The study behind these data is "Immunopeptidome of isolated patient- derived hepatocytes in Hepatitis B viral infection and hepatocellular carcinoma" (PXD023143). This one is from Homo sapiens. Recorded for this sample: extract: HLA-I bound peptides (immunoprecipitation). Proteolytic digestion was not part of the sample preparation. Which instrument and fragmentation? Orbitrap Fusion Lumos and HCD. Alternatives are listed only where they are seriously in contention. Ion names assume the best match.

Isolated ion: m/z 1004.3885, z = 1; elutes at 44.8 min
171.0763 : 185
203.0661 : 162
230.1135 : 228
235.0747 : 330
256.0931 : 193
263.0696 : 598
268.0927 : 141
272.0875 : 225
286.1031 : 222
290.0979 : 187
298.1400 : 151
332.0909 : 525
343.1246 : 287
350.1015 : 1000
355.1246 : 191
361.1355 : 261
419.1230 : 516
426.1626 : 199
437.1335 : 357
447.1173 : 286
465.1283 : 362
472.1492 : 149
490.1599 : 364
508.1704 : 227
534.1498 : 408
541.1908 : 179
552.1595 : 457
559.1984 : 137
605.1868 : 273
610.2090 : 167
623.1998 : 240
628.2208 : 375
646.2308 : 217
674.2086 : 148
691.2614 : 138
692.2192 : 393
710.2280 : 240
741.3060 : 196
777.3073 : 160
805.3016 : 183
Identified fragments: 361.1355 -> b4; 508.1704 -> b5; 623.1998 -> b6; 710.2280 -> b7; 343.1246 -> b4-H2O; 490.1599 -> b5-H2O; 559.1984 -> b6-CH4SO; 605.1868 -> b6-H2O; 646.2308 -> b7-CH4SO; 692.2192 -> b7-H2O; 805.3016 -> b8-H2O; 272.0875 -> internal-SDS-H2O; 290.0979 -> internal-SDS; 332.0909 -> internal-DSM[Oxidation]-H2O; 350.1015 -> internal-DSM[Oxidation]; 437.1335 -> internal-SDSM[Oxidation]; 465.1283 -> internal-DSM[Oxidation]D
Top candidate: ASDSM[Oxidation]DSLY
Certainty: confident, 99%
Modifications: oxidation on M5; Molecular formula: C40H61N9O19S; Error: +0.8 ppm; Explained intensity: 49%; Cleavages seen: 4 of 8; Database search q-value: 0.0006; Protein match: SAM domain-containing protein SAMSN-1 (SAMSN1, Q9NSI8); Position in protein: 122-130; Observed mass: 1003.381 Da